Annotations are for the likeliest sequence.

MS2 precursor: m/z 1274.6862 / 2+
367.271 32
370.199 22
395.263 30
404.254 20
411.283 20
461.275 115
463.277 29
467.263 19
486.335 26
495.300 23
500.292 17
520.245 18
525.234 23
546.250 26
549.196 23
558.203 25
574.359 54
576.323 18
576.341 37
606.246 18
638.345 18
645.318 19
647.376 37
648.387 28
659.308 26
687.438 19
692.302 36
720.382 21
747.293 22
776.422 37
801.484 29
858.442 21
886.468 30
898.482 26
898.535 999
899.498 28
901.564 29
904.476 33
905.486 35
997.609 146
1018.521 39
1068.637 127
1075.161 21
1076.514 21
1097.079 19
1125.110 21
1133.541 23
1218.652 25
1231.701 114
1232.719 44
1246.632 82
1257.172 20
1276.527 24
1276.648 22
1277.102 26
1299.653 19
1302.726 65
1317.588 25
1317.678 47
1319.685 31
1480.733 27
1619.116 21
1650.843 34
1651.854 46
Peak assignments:
y4 404.254
y5 +G 461.275
y6 +I 574.359
y7 +L 687.438
y9 +GG 801.484
y10 +P 898.535
y11 +V 997.609
y12 +A 1068.637
y13 +Y 1231.701
y14 +A 1302.726
y22++ 1125.110
b5 576.341
b6 +A 647.376
b7 +E 776.422
b8 +Q 904.476
b9 +N 1018.521
b10 +D 1133.541
b11 +L 1246.632
b12 +A 1317.678
b13 +Y 1480.733
b15 +AV 1650.843
b4-H2O 395.263
b8-H2O 886.468
b12-H2O 1299.653
b8 M+1 905.486
b15 M+1 1651.854
Candidate: IVSLYAEQNDLAYAVPGGLIGVGTK
How sure: high, 99%
Alternative assignments: none close
Elemental formula: C116H186N28O36
Precursor error: -0.2 ppm
Matched intensity: 71%
Cleavages seen: 17 of 24
Observed mass: 2547.358 Da
Order taken from the database: I1-S3, L4-Y5, V22-K25

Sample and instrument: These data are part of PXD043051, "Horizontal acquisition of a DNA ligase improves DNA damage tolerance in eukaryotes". The material is from Adineta vaga. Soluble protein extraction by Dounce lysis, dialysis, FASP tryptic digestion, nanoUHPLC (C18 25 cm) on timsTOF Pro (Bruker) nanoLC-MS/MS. The sample: material: whole animal soluble protein extract. Protease: trypsin. Note that the instrument was timsTOF Pro.